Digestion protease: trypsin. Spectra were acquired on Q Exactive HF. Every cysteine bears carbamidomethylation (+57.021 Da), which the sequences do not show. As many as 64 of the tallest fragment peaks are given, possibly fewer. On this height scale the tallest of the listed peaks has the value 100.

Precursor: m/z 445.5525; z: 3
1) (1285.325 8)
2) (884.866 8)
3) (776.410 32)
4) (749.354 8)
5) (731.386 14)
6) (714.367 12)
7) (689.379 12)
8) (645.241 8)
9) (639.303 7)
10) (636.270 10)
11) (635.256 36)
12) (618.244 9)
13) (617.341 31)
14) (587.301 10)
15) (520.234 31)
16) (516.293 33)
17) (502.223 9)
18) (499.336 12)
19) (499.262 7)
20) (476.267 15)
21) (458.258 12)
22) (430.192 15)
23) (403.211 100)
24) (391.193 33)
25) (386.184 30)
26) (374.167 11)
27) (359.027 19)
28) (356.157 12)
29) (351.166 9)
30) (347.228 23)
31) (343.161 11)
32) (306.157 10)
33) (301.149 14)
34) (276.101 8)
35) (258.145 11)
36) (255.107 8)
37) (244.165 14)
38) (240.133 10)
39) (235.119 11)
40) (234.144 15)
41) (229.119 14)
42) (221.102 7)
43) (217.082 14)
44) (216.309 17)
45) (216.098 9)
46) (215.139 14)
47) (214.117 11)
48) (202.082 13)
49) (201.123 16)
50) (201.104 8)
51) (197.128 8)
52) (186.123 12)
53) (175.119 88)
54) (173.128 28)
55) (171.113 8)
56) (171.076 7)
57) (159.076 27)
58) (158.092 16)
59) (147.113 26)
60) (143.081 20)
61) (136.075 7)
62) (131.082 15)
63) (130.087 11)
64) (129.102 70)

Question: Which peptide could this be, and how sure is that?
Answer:
1. KESIELDESER (prob. 99%)

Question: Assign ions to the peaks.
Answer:
ion	m/z
y1-NH3	158.092
y1	175.119
b2-H2O	240.133
b2	258.145
y3-NH3	374.167
y3	391.193
y7-H2O^2+	430.192
b4	458.258
y4-H2O	502.223
y4	520.234
b5	587.301
y5	635.256
Probable co-eluting peptide: ISNVELSK, charge 2, m/z 445.25; its peaks: y1 147.113, b2 201.123, y2 234.144, y3 347.228, y4 476.267, y6 689.379, y7 776.410